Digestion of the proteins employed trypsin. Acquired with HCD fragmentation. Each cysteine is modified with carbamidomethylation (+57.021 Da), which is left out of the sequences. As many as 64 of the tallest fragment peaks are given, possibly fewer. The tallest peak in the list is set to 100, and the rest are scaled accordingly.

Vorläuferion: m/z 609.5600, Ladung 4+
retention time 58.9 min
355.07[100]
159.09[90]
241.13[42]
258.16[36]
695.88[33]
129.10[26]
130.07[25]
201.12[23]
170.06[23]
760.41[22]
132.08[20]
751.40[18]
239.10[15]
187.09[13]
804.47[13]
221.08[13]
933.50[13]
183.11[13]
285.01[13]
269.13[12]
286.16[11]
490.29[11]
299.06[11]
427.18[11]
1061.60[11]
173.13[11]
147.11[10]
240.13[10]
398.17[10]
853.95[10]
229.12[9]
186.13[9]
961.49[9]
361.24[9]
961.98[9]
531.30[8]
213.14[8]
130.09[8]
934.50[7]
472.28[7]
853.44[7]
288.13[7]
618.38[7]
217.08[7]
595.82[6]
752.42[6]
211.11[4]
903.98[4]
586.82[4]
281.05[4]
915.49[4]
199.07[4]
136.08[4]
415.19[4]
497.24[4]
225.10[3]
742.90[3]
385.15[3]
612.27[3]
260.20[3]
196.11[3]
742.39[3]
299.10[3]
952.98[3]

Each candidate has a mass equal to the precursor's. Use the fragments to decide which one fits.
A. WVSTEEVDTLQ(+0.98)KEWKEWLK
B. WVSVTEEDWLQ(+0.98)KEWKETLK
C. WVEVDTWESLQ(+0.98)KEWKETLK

C

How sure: 0.99
Fragment ions:
| m/z | ion |
|---|---|
| 129.10 | y1-H2O+ |
| 130.09 | y1-NH3+ |
| 147.11 | y1+ |
| 159.09 | imm W |
| 173.13 | int. SL-CO |
| 183.11 | int. SL-H2O |
| 199.07 | int. DT-H2O |
| 201.12 | int. SL |
| 211.11 | int. VE-H2O |
| 217.08 | int. DT |
| 229.12 | int. VE |
| 258.16 | a2+ |
| 260.20 | y2+ |
| 286.16 | b2+ |
| 288.13 | int. TW |
| 361.24 | y3+ |
| 415.19 | b3+ |
| 472.28 | y4-H2O+ |
| 490.29 | y4+ |
| 531.30 | y8++ |
| 586.82 | y9-H2O++ |
| 595.82 | y9++ |
| 618.38 | y5+ |
| 695.88 | y11++ |
| 751.40 | y12-H2O++ |
| 760.41 | y12++ |
| 804.47 | y6+ |
| 853.44 | y13++ |
| 853.95 | y13++ isotope |
| 915.49 | y7-H2O+ |
| 933.50 | y7+ |
| 961.49 | y15++ |
| 1061.60 | y8+ |